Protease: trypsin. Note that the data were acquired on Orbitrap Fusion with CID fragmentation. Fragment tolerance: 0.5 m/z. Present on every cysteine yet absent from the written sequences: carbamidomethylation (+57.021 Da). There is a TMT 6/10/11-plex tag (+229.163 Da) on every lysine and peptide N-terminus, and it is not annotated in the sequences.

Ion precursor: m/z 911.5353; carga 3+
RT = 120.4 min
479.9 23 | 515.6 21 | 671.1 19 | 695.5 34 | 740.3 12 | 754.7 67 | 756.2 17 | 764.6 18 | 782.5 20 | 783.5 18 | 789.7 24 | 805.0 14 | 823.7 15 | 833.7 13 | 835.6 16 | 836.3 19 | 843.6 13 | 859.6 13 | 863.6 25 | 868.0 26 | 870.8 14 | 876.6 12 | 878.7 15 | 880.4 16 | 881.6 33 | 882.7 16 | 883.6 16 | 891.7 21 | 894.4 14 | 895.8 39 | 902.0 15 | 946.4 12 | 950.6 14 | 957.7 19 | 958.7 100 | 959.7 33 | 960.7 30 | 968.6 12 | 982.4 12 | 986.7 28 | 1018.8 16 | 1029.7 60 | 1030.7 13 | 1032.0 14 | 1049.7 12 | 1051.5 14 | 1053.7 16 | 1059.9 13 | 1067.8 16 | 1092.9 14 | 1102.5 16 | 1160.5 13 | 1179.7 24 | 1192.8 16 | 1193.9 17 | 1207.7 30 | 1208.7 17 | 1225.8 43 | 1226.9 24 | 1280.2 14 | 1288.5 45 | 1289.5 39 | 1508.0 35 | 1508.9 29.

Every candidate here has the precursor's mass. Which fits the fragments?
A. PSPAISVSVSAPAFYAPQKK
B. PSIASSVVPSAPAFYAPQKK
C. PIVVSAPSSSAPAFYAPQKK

Choice A (PSPAISVSVSAPAFYAPQKK). In terms of matched b and y ions, the counts are 16 for A, 13 for B and 13 for C.

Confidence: 98%
Identified fragments:
ion	m/z
y4	958.7
y4^2+	479.9
y5	1029.7
y5^2+	515.6
y6	1192.8
y9	1508.0
y9^2+	754.7
y11^2+	833.7
y18^2+	1160.5
b5	695.5
b6	782.5
b7	881.6
b8	968.6
b9	1067.8
b11	1225.8
b6-H2O	764.6
b7-H2O	863.6
b8-H2O	950.6
b9-H2O	1049.7
b11-H2O	1207.7
y3-H2O or b15-H2O^2+	843.6
b7 isotope	882.7
y4 isotope	959.7
y5 isotope	1030.7
b11-H2O isotope	1208.7
b11 isotope	1226.9
y9 isotope	1508.9